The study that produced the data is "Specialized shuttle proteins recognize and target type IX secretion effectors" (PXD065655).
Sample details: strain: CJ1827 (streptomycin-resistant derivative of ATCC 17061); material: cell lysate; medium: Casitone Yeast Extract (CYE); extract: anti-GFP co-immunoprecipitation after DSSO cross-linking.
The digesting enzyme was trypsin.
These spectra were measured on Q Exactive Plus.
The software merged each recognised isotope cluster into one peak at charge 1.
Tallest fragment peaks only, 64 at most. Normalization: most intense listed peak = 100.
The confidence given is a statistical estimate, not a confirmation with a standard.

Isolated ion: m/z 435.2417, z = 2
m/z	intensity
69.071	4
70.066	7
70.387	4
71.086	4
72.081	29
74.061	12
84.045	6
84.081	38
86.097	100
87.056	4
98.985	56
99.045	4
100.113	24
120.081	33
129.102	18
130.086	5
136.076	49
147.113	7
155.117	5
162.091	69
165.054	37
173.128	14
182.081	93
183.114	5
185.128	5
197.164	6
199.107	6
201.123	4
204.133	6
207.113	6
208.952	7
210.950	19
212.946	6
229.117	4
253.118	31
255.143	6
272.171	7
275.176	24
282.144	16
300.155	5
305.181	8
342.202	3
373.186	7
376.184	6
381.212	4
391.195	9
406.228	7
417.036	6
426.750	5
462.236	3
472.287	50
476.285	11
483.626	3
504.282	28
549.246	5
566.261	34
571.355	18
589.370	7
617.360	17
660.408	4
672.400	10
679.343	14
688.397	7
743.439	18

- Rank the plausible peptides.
  1. KFDIIAY, probability 90%

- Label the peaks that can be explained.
  y_1 182.081, y_2 253.118, b_3 391.195, b_4 504.282, b_5 617.360, b_6 688.397, b_3-H2O 373.186, a_4 476.285, a_5 589.370, a_6 660.408, DII internal 342.202, FDI internal 376.184, immonium K-NH3 84.081, immonium L/I 86.097, immonium F 120.081, immonium Y 136.076

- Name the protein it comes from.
  chitinase (SAMN05444388_102313, A0A1M5IZ07), residues 26 to 32 (not unique: other genes encoding it, 1).

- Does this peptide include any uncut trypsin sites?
  Cleavage was missed after K1, for a total of 1.